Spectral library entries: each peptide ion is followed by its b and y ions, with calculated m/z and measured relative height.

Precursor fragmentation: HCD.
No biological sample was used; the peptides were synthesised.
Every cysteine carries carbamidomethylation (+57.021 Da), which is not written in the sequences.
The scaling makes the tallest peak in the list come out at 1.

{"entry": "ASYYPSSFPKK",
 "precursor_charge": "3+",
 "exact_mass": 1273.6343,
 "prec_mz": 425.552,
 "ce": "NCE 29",
 "peakList": [[147.113,0.07,"y1"],[159.076,0.16,"b2"],[275.208,0.03,"y2"],[322.140,0.04,"b3"],[347.200,0.01,"y6 2+"],[372.261,0.32,"y3"],[395.727,0.72,"y7 2+"],[477.258,0.22,"y8 2+"],[485.203,0.01,"b4"],[519.329,0.06,"y4"],[558.790,0.01,"y9 2+"],[582.256,0.01,"b5"],[602.306,0.01,"y10 2+"],[606.361,0.14,"y5"],[693.393,0.29,"y6"],[790.446,1.00,"y7"],[953.509,0.09,"y8"]]}

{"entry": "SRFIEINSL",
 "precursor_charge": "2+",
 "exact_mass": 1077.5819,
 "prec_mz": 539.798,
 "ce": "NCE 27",
 "peakList": [[132.102,0.23,"y1"],[219.134,0.58,"y2"],[244.140,0.04,"b2"],[317.171,0.03,"b5 2+"],[333.177,0.11,"y3"],[373.713,0.02,"b6 2+"],[391.209,0.04,"b3"],[430.735,0.04,"b7 2+"],[446.261,0.01,"y4"],[474.251,0.21,"b8 2+"],[504.293,0.27,"b4"],[633.336,1.00,"b5"],[746.420,0.88,"b6"],[860.462,0.96,"b7"],[947.495,0.30,"b8"]]}

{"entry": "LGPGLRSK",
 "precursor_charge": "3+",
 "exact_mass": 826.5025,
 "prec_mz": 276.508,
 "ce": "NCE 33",
 "peakList": [[147.113,0.02,"y1"],[171.113,0.07,"b2"],[234.145,0.05,"y2"],[280.679,0.04,"y5 2+"],[329.206,0.14,"y6 2+"],[357.716,0.02,"y7 2+"],[390.246,0.07,"y3"],[503.330,0.10,"y4"],[560.352,1.00,"y5"],[657.404,0.02,"y6"]]}

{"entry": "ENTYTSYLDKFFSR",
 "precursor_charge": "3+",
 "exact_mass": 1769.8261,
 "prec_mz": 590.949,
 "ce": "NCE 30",
 "peakList": [[175.119,0.06,"y1"],[244.093,0.13,"b2"],[342.695,0.10,"y5 2+"],[345.140,0.03,"b3"],[400.208,0.06,"y6 2+"],[456.751,0.10,"y7 2+"],[538.282,0.17,"y8 2+"],[581.798,0.41,"y9 2+"],[632.322,1.00,"y10 2+"],[684.383,0.22,"y5"],[713.854,0.33,"y11 2+"],[764.378,0.22,"y12 2+"],[799.410,0.44,"y6"],[821.399,0.08,"y13 2+"],[912.494,0.26,"y7"],[1075.557,0.09,"y8"],[1162.589,0.09,"y9"],[1263.637,0.06,"y10"]]}

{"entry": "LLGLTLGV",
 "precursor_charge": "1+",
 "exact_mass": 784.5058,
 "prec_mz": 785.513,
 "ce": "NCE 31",
 "peakList": [[175.108,0.10,"y2"],[227.175,0.49,"b2"],[284.197,1.00,"b3"],[288.192,0.12,"y3"],[389.239,0.12,"y4"],[397.281,0.23,"b4"],[498.329,0.69,"b5"],[611.413,0.10,"b6"],[668.434,0.09,"b7"]]}

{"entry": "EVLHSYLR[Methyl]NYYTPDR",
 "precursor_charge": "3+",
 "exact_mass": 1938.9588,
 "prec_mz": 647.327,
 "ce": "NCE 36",
 "peakList": [[175.119,0.51,"y1"],[229.118,0.19,"b2"],[365.182,0.10,"b6 2+"],[387.199,0.06,"y3"],[479.261,0.02,"b4"],[488.246,0.07,"y4"],[549.770,0.02,"y8 2+"],[606.312,0.05,"y9 2+"],[651.310,0.09,"y5"],[687.844,0.23,"y10 2+"],[731.360,1.00,"y11 2+"],[799.889,0.58,"y12 2+"],[814.373,0.06,"y6"],[856.431,0.30,"y13 2+"],[928.416,0.09,"y7"]]}

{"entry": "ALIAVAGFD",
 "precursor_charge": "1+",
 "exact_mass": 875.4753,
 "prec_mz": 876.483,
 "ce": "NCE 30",
 "peakList": [[185.128,0.28,"b2"],[281.113,0.12,"y2"],[298.213,0.75,"b3"],[338.135,0.09,"y3"],[369.250,1.00,"b4"],[409.172,0.11,"y4"],[468.318,0.26,"b5"],[508.240,0.07,"y5"],[539.355,0.08,"b6"],[579.277,0.03,"y6"],[596.377,0.07,"b7"],[743.445,0.02,"b8"]]}

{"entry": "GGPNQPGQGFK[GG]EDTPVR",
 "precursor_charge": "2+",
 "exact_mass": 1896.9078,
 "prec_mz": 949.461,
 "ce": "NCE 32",
 "peakList": [[175.119,0.06,"y1"],[212.103,0.18,"b3"],[326.146,0.13,"b4"],[371.240,0.12,"y3"],[454.204,0.14,"b5"],[472.288,0.31,"y4"],[551.257,0.02,"b6"],[587.315,0.06,"y5"],[608.279,0.02,"b7"],[716.357,0.07,"y6"],[722.863,0.15,"y12 2+"],[736.337,0.02,"b8"],[892.440,0.07,"y15 2+"],[958.495,0.09,"y7"],[1105.564,0.06,"y8"],[1162.585,0.26,"y9"],[1290.644,0.04,"y10"],[1347.665,0.13,"y11"],[1444.718,1.00,"y12"],[1686.819,0.02,"y14"]]}

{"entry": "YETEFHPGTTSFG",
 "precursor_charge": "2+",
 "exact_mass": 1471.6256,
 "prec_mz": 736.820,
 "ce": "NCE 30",
 "peakList": [[223.108,0.76,"y2"],[293.113,1.00,"b2"],[310.140,0.09,"y3"],[394.161,0.13,"b3"],[523.203,0.07,"b4"],[625.770,0.04,"b11 2+"],[666.309,0.90,"y7"],[670.272,0.04,"b5"],[803.368,0.16,"y8"],[807.331,0.28,"b6"],[950.437,0.20,"y9"],[1062.453,0.05,"b9"],[1079.479,0.18,"y10"],[1163.500,0.11,"b10"],[1180.527,0.93,"y11"],[1250.532,0.21,"b11"],[1309.570,0.16,"y12"]]}

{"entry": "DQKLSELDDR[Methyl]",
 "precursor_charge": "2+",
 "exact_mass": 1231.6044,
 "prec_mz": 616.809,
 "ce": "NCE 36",
 "peakList": [[189.135,0.41,"y1"],[244.093,0.24,"b2"],[304.162,0.62,"y2"],[372.188,0.04,"b3"],[419.188,0.07,"y3"],[485.272,0.16,"b4"],[495.267,0.14,"y8 2+"],[532.273,0.15,"y4"],[559.296,0.04,"y9 2+"],[572.304,0.01,"b5"],[661.315,0.15,"y5"],[748.347,1.00,"y6"],[861.431,0.92,"y7"],[989.526,0.26,"y8"]]}

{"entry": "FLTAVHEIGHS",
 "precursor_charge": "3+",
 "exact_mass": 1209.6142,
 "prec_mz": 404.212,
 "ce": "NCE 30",
 "peakList": [[106.050,0.08,"y1"],[243.109,0.25,"y2"],[261.160,0.18,"b2"],[300.130,0.23,"y3"],[340.162,1.00,"y6 2+"],[389.696,0.43,"y7 2+"],[413.214,0.33,"y4"],[425.214,0.24,"y8 2+"],[475.738,0.78,"y9 2+"],[532.280,0.12,"y10 2+"],[542.257,0.34,"y5"],[679.316,0.61,"y6"],[778.384,0.17,"y7"],[849.421,0.11,"y8"],[950.469,0.04,"y9"]]}

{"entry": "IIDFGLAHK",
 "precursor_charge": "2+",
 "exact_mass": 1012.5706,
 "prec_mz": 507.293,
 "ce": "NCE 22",
 "peakList": [[147.113,0.05,"y1"],[227.175,0.39,"b2"],[284.172,0.03,"y2"],[342.202,0.13,"b3"],[355.209,0.03,"y3"],[394.208,0.08,"y7 2+"],[450.751,0.15,"y8 2+"],[468.293,0.02,"y4"],[489.271,0.02,"b4"],[525.314,0.11,"y5"],[546.292,0.01,"b5"],[672.383,0.14,"y6"],[787.410,1.00,"y7"],[867.472,0.04,"b8"],[900.494,0.10,"y8"]]}

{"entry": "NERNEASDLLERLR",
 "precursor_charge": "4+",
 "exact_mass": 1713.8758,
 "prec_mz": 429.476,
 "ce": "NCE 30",
 "peakList": [[175.119,0.06,"y1"],[222.656,0.04,"y3 2+"],[244.093,0.02,"b2"],[287.177,0.02,"y4 2+"],[288.203,0.02,"y2"],[322.143,0.04,"b5 2+"],[343.719,0.08,"y5 2+"],[400.194,0.03,"b3"],[400.261,0.40,"y6 2+"],[444.304,0.01,"y3"],[457.775,0.25,"y7 2+"],[491.271,0.15,"y12 3+"],[501.291,1.00,"y8 2+"],[514.237,0.04,"b4"],[534.285,0.16,"y13 3+"],[536.809,0.25,"y9 2+"],[573.347,0.01,"y4"],[601.330,0.03,"y10 2+"],[643.279,0.08,"b5"],[658.352,0.02,"y11 2+"]]}

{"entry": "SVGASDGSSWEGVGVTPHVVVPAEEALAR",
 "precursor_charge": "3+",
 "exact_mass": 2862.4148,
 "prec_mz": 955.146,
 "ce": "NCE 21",
 "peakList": [[175.119,0.04,"y1"],[187.108,0.22,"b2"],[244.129,0.26,"b3"],[315.166,0.41,"b4"],[402.198,0.11,"b5"],[428.730,0.01,"y8 2+"],[430.277,0.03,"y4"],[517.225,0.16,"b6"],[574.247,0.04,"b7"],[645.862,0.16,"y12 2+"],[661.279,0.11,"b8"],[694.388,0.38,"y13 2+"],[744.912,0.79,"y14 2+"],[748.311,0.08,"b9"],[794.446,0.08,"y15 2+"],[822.957,1.00,"y16 2+"],[855.890,0.03,"b18 2+"],[856.452,0.30,"y8"],[872.491,0.08,"y17 2+"],[901.002,0.63,"y18 2+"],[905.424,0.08,"b19 2+"],[934.390,0.05,"b10"],[965.523,0.48,"y19 2+"],[1004.492,0.12,"b21 2+"],[1054.589,0.14,"y10"],[1058.563,0.41,"y20 2+"],[1063.433,0.10,"b11"],[1102.079,0.56,"y21 2+"],[1145.595,0.23,"y22 2+"],[1153.058,0.03,"b24 2+"],[1153.658,0.03,"y11"],[1174.106,0.48,"y23 2+"],[1219.523,0.15,"b13"],[1231.619,0.37,"y24 2+"],[1275.135,0.58,"y25 2+"],[1310.654,0.04,"y26 2+"],[1339.164,0.29,"y27 2+"],[1375.612,0.14,"b15"],[1387.769,0.04,"y13"],[1476.660,0.04,"b16"]]}